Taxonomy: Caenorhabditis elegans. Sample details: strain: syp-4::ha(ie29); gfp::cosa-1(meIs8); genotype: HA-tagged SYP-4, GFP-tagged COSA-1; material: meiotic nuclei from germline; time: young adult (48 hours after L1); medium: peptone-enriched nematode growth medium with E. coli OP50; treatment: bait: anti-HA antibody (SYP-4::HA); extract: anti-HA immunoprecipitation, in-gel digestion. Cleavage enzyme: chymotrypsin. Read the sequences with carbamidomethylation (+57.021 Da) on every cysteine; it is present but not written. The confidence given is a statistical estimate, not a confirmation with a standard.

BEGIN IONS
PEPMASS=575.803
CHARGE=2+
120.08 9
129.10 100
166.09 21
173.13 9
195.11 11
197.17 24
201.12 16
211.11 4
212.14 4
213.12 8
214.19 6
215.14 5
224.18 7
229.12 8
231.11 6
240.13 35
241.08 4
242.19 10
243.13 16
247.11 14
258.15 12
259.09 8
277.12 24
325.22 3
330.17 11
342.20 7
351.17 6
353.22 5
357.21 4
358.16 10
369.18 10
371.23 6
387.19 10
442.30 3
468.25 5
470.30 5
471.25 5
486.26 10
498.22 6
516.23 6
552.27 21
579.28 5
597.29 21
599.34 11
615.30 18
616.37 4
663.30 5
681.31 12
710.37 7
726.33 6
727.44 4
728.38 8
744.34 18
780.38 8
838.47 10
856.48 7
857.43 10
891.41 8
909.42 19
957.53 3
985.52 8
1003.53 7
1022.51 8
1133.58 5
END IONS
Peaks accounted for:
166.09: y1
552.27: y4
681.31: y5
780.38: y6
909.42: y7
1022.51: y8
242.19: b2
371.23: b3
470.30: b4
599.34: b5
727.44: b6
856.48: b7
985.52: b8
277.12: y2-H2O
663.30: y5-H2O
891.41: y7-H2O
224.18: b2-H2O
353.22: b3-H2O
838.47: b7-H2O
214.19: a2
442.30: a4
957.53: a8
342.20: internal IEV
357.21: internal VEK
358.16: internal EVE
369.18: internal EKE-H2O
387.19: internal EKE
471.25: internal IEVE
486.26: internal EVEK
516.23: internal EKEE
120.08: Imm-F
Proposed sequence: KIEVEKEEF, probability 99%
Formula: C52H83N11O18; Calculated monoisotopic mass: 1149.5918 Da; Bond coverage: 8 of 8; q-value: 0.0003; Source protein: Threonine--tRNA ligase, cytoplasmic (tars-1, P52709); Protein positions: 397-405; Precursor neutral mass: 1149.591 Da